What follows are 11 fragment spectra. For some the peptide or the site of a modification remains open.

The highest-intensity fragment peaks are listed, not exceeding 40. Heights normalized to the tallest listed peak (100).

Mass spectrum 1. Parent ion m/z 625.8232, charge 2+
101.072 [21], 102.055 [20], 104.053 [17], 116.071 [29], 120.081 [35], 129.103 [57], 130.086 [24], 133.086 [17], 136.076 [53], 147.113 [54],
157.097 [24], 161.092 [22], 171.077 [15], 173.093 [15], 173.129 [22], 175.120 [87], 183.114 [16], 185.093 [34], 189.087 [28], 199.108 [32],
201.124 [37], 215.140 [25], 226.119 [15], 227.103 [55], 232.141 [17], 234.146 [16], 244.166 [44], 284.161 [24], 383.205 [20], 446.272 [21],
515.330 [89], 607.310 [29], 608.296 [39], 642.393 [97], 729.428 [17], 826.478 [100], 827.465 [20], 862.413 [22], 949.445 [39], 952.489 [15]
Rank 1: [Gln->pyro-Glu]-QSPEPSPVTLGR
Match probability: 99%
Labelled peaks: 826.478 y8; 642.393 y6; 175.120 y1; 607.310 int(PEPSPV); 284.161 int(SPV); 101.072 Imm-Q; 446.272 y4; 102.055 Imm-E; 729.428 y7; 232.141 y2; 171.077 a2

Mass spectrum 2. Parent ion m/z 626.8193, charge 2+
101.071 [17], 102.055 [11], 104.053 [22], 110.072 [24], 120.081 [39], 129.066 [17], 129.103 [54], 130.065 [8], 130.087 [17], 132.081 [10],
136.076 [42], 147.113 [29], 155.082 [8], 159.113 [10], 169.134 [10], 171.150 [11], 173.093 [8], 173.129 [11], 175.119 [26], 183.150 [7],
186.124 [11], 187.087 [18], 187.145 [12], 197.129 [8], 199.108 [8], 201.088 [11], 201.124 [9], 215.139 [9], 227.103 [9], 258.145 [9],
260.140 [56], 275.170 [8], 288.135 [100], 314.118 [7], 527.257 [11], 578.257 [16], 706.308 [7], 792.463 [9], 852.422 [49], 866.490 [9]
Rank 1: TWIPEVHDQK
Match probability: 99%
Labelled peaks: 288.135 b2; 260.140 a2; 129.103 y1-H2O; 852.422 y7; 147.113 y1; 110.072 Imm-H; 130.087 y1-NH3; 101.071 Imm-Q; 578.257 int(PEVHD); 527.257 y4; 102.055 Imm-E; 227.103 int(PE); 258.145 y2-NH3; 275.170 y2; 199.108 int(PE-CO)

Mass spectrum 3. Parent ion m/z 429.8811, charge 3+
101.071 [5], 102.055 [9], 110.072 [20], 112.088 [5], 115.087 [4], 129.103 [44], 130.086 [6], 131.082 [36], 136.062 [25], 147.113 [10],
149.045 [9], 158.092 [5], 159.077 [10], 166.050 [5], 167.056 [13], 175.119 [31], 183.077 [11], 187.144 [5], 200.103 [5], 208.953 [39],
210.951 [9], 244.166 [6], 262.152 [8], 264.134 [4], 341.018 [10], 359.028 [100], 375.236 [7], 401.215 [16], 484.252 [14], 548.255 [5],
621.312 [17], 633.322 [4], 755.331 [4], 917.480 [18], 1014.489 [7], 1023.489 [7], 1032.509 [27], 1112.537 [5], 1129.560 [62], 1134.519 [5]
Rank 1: SAPDRQEEISR
Match probability: 99%
Labelled peaks: 1129.560 y9; 131.082 a2; 175.119 y1; 1032.509 y8; 917.480 y7; 159.077 b2; 102.055 Imm-E; 262.152 y2; 375.236 y3; 158.092 y1-NH3; 548.255 b10-H2O(2+); 112.088 Imm-R-NH3; 101.071 Imm-Q; 1112.537 y9-NH3; 755.331 int(PDRQEE); 633.322 y5; 264.134 b5(2+)

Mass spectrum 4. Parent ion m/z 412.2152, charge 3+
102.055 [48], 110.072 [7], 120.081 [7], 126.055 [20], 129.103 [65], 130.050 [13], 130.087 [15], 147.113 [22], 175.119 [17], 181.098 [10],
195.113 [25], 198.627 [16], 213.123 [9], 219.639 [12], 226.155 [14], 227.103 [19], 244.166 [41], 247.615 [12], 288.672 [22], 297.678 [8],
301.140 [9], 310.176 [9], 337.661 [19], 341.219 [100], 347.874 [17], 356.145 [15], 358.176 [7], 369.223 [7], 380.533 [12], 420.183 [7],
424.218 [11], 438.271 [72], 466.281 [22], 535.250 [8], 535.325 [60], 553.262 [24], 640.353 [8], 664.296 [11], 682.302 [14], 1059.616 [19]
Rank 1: ESKPEEPPPPK
Match probability: 99%
Labelled peaks: 341.219 y3; 438.271 y4; 129.103 y1-H2O; 535.325 y5; 102.055 a1; 244.166 y2; 195.113 int(PP); 553.262 b5-H2O; 147.113 y1; 227.103 int(PE); 356.145 int(PEE); 130.087 y1-NH3; 226.155 y2-H2O; 682.302 b6-H2O; 219.639 y4(2+); 424.218 b4-H2O

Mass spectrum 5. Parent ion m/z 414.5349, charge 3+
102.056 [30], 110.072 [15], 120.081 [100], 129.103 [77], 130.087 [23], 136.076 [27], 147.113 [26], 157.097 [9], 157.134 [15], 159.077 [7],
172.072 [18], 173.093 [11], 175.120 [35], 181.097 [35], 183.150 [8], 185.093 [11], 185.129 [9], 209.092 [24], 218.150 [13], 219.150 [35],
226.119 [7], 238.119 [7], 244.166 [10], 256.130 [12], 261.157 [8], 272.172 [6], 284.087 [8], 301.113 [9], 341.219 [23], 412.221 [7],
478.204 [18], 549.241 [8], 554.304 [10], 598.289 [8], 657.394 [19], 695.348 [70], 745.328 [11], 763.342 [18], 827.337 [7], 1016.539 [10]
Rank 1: VFNGEPGAHDAK
Match probability: 90%
Labelled peaks: 120.081 Imm-F; 129.103 y1-H2O; 695.348 y7; 219.150 a2; 102.056 Imm-E; 147.113 y1; 130.087 y1-NH3; 478.204 int(PGAHD); 110.072 Imm-H; 218.150 y2; 301.113 int(NGE); 549.241 int(PGAHDA); 598.289 y6; 226.119 int(PGA)

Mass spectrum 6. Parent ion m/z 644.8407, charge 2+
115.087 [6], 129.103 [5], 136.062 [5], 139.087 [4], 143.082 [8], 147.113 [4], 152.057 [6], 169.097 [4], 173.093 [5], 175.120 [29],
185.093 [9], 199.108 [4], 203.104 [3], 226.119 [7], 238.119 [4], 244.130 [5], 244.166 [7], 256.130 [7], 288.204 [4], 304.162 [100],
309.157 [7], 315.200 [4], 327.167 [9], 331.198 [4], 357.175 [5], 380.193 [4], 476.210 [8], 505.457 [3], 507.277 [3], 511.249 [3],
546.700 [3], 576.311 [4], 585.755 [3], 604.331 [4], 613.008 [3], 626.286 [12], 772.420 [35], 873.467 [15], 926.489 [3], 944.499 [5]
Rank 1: AATTATPAATTSPK
Match probability: 99%
Labelled peaks: 772.420 y8; 873.467 y9; 327.167 b4-H2O; 143.082 b2; 244.166 y2; 226.119 b3-H2O; 115.087 a2; 244.130 b3; 944.499 y10; 129.103 y1-H2O; 331.198 y3; 147.113 y1; 604.331 y6; 926.489 y10-H2O

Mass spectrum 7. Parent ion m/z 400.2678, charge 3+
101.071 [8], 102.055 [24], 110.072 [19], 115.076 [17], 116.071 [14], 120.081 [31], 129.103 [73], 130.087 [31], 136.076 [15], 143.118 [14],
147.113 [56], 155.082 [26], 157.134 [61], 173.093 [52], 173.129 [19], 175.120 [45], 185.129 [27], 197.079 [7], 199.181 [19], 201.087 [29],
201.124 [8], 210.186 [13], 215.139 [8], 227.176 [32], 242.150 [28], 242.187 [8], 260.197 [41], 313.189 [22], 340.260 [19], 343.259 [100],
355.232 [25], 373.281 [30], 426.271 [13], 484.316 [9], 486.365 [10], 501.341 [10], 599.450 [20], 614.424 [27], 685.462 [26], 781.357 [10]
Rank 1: KLTQNKLILK
Match probability: 99%
Labelled peaks: 129.103 y1-H2O; 147.113 y1; 260.197 y2; 130.087 y1-NH3; 373.281 y3; 486.365 y4; 101.071 Imm-Q; 242.187 b2

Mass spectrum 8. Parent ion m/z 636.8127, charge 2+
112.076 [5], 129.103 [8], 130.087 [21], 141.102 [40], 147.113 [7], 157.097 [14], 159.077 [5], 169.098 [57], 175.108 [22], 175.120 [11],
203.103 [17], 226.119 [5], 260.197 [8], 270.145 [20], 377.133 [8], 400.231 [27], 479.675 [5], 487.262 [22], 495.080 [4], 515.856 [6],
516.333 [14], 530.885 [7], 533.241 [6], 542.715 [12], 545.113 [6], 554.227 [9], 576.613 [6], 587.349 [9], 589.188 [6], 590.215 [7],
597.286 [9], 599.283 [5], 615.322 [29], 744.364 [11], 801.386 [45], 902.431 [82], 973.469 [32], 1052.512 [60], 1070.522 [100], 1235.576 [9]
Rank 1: TTPATGEQSPGAR
Match probability: 99%
Labelled peaks: 1070.522 y11; 902.431 y9; 1052.512 y11-H2O; 169.098 int(PA); 801.386 y8; 141.102 int(PA-CO); 973.469 y10; 615.322 y6; 400.231 y4; 487.262 y5; 175.108 a2; 270.145 int(TPA); 203.103 b2; 744.364 y7; 175.120 y1; 159.077 int(TG); 226.119 int(PGA)

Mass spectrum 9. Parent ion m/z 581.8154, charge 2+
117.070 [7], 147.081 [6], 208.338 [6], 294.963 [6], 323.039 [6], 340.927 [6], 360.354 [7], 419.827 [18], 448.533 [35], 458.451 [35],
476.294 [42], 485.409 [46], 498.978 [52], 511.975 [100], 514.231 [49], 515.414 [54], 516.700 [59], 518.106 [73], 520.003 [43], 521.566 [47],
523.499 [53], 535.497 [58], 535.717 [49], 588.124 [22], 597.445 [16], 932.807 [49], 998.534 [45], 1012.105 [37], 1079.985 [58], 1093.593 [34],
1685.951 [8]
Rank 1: KISFPQWEK
Match probability: 60%
Other possibilities: another sequence or form - 40%
Labelled peaks: 476.294 b4

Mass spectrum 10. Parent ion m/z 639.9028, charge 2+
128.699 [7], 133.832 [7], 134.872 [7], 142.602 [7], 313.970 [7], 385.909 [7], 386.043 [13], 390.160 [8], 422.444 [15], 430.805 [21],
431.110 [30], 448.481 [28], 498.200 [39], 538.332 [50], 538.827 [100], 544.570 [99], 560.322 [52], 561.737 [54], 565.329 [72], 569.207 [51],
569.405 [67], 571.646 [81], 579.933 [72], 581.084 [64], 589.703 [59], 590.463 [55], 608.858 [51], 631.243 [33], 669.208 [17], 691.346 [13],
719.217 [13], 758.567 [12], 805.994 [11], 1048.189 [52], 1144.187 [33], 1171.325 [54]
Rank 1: APKIQRLVTPR
Match probability: 60%
Other possibilities: another sequence or form - 40%
Labelled peaks: 538.332 b5

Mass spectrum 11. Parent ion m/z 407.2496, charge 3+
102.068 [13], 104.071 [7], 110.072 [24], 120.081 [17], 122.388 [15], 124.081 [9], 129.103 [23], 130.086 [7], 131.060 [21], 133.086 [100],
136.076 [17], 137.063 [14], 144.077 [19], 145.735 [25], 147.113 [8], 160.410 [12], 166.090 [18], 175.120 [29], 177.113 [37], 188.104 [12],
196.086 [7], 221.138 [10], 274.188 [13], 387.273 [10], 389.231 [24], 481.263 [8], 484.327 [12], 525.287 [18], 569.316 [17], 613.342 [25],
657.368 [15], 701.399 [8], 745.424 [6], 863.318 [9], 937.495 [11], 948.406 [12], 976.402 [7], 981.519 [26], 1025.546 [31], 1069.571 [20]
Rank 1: KNRSHIPLVR
Match probability: 90%
Labelled peaks: 175.120 y1; 110.072 Imm-H; 274.188 y2; 484.327 y4; 387.273 y3

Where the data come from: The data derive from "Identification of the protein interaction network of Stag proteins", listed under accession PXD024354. Species: Homo sapiens. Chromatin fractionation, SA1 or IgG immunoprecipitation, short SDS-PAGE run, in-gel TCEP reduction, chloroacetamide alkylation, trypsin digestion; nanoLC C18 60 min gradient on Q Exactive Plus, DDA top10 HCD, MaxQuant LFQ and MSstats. The proteins were cleaved with trypsin. Where isotope peaks gave a fragment's charge, it was converted to its singly charged m/z.